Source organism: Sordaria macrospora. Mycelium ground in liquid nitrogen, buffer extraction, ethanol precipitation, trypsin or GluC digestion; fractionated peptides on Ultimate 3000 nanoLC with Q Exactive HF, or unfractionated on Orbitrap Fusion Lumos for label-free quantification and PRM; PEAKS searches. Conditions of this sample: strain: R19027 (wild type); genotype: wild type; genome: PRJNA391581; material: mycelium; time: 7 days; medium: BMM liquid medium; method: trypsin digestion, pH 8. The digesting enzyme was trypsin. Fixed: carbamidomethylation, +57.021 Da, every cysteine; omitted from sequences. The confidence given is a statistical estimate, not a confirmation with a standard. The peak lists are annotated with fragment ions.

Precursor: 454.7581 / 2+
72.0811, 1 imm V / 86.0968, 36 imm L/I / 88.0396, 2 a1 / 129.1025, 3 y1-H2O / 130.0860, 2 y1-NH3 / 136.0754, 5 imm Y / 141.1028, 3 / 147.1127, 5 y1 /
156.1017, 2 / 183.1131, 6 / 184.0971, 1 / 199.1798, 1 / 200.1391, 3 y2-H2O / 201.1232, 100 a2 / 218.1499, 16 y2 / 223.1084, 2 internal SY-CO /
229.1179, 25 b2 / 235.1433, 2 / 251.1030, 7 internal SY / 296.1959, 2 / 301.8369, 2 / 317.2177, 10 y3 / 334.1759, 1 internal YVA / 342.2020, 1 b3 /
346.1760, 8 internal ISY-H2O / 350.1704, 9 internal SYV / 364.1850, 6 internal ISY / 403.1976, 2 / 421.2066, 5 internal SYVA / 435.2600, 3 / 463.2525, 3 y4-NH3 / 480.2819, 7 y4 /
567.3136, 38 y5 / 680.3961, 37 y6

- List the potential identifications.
  DLISYVAK (firm)

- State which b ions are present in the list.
  b2 and b3.

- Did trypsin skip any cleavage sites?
  None.